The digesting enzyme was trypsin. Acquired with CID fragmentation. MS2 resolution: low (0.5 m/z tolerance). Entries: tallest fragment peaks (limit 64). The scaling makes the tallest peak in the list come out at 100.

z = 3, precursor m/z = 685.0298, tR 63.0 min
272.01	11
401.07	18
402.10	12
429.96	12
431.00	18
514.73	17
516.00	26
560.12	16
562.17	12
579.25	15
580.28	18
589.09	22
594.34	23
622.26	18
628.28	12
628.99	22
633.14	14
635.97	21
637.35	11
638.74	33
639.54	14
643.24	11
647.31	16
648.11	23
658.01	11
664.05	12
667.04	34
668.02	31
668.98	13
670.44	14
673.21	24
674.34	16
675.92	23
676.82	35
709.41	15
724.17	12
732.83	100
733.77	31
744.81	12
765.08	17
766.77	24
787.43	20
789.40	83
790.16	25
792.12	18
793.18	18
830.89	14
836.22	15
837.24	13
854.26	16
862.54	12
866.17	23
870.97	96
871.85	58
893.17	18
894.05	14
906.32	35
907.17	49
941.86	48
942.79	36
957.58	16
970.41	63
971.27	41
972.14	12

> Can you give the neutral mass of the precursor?
2052.068 Da, calculated as (m/z − 1.00728) × 3.

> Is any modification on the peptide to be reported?
Negative.

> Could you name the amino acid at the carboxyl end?
That is lysine (K).

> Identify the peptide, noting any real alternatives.
1. LGAAYLGLHQYTEAIAAYK [99%]

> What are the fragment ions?
579.25 -> y10^2, 594.34 -> b11^2, 648.11 -> y11^2, 709.41 -> b13^2, 732.83 -> y13^2, 744.81 -> b14^2, 789.40 -> y14^2, 870.97 -> y15^2, 906.32 -> y16^2, 941.86 -> y17^2, 970.41 -> y18^2

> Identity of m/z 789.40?
The ion y14^2 gives the peak at m/z 789.40; it corresponds to the last 14 residues (LGLHQYTEAIAAYK), charge 2+.

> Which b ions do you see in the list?
b11, b13 and b14.

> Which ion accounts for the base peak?
The peak at m/z 732.83 is the ion y13^2, which here means the last 13 residues (GLHQYTEAIAAYK), charge 2+.

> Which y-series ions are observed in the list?
y10, y11, y13, y14, y15, y16, y17 and y18.